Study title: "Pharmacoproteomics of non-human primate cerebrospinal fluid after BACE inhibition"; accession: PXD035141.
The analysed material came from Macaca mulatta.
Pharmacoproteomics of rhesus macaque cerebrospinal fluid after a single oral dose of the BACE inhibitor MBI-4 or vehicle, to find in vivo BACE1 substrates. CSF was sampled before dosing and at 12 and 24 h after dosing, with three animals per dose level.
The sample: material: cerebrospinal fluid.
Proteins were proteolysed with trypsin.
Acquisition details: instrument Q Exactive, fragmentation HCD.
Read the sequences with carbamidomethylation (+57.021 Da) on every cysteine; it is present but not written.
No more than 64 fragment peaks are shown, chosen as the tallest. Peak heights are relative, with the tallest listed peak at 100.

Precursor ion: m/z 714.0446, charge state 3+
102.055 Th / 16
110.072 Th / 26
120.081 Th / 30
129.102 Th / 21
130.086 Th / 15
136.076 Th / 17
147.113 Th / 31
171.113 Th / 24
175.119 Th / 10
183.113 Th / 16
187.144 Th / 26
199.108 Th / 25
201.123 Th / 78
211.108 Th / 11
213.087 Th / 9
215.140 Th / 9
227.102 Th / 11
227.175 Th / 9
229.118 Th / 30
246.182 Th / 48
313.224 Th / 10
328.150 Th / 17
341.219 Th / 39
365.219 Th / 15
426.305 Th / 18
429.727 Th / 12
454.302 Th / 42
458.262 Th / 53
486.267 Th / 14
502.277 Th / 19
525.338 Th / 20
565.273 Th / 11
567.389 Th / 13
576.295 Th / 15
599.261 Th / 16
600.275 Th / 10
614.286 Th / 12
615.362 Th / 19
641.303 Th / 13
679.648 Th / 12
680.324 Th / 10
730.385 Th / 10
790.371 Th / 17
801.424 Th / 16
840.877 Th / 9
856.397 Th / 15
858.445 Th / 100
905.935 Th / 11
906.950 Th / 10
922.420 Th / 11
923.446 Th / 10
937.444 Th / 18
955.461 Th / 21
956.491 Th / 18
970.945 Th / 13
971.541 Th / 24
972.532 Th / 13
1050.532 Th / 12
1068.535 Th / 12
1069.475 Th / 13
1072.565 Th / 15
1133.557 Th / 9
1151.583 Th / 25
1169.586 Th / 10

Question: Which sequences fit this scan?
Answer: EVVTNHAGFLTIGADLHFAK (99%)

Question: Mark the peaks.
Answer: 858.45 (y8) | 201.12 (a2) | 147.11 (y1) | 229.12 (b2) | 120.08 (F immonium) | 187.14 (int(LT-CO)) | 110.07 (H immonium) | 1151.58 (b11-H2O) | 971.54 (y9) | 171.11 (int(IG)) | 129.10 (y1-H2O) | 955.46 (b9) | 502.28 (y4) | 615.36 (y5) | 937.44 (b9-H2O) | 956.49 (y18++) | 790.37 (b8-H2O) | 102.06 (a1) | 183.11 (y3++) | 801.42 (y7) | 130.09 (y1-NH3) | 1072.57 (y10) | 576.30 (b11-H2O++) | 365.22 (y3) | 486.27 (y9++) | 1068.54 (b10) | 1050.53 (b10-H2O) | 429.73 (y8++) | 211.11 (b2-H2O) | 680.32 (b6) | 1169.59 (b11) | 730.39 (y6) | 215.14 (int(LT))

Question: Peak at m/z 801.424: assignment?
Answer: That's y7 at m/z 801.424, in other words the last 7 residues (ADLHFAK), charge 1+.

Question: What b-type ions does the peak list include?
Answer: b2, b6, b9, b10 and b11.